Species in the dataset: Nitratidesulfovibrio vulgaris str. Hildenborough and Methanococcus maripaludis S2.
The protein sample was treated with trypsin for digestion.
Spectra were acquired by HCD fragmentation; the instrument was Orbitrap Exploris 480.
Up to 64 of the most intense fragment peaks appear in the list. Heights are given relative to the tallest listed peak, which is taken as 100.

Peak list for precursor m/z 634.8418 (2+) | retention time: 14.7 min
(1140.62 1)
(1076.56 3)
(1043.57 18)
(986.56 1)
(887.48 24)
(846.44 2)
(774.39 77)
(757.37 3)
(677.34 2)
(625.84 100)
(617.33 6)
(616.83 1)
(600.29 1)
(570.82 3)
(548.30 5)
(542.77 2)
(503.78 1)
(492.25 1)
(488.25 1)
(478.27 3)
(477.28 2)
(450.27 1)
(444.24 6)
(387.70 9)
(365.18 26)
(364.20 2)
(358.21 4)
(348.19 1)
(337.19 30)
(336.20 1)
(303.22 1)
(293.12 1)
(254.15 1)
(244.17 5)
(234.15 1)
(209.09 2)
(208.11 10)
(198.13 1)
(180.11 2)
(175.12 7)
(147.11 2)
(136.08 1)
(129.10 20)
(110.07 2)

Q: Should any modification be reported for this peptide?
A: None to report.

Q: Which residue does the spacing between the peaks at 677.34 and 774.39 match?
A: The separation is 97.05, consistent with proline (P) at residue mass 97.05.

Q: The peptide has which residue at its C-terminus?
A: Arginine, i.e. R.

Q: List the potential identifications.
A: QPGVLPENMKR (99%)

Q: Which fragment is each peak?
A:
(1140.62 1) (y10)
(1076.56 3) (b10-H2O)
(1043.57 18) (y9)
(986.56 1) (?)
(887.48 24) (y7)
(846.44 2) (?)
(774.39 77) (y6)
(757.37 3) (y6-NH3)
(677.34 2) (y5)
(625.84 100) (precursor-H2O^2)
(617.33 6) (?)
(616.83 1) (?)
(600.29 1) (?)
(570.82 3) (y10^2)
(548.30 5) (y4)
(542.77 2) (?)
(503.78 1) (?)
(492.25 1) (?)
(488.25 1) (?)
(478.27 3) (b5-NH3)
(477.28 2) (b5-H2O)
(450.27 1) (?)
(444.24 6) (y7^2)
(387.70 9) (y6^2)
(365.18 26) (b4-NH3)
(364.20 2) (b4-H2O)
(358.21 4) (?)
(348.19 1) (?)
(337.19 30) (?)
(336.20 1) (?)
(303.22 1) (y2)
(293.12 1) (?)
(254.15 1) (int. PGV)
(244.17 5) (?)
(234.15 1) (?)
(209.09 2) (b2-NH3)
(208.11 10) (b2-H2O)
(198.13 1) (a2)
(180.11 2) (?)
(175.12 7) (y1)
(147.11 2) (?)
(136.08 1) (?)
(129.10 20) (?)
(110.07 2) (?)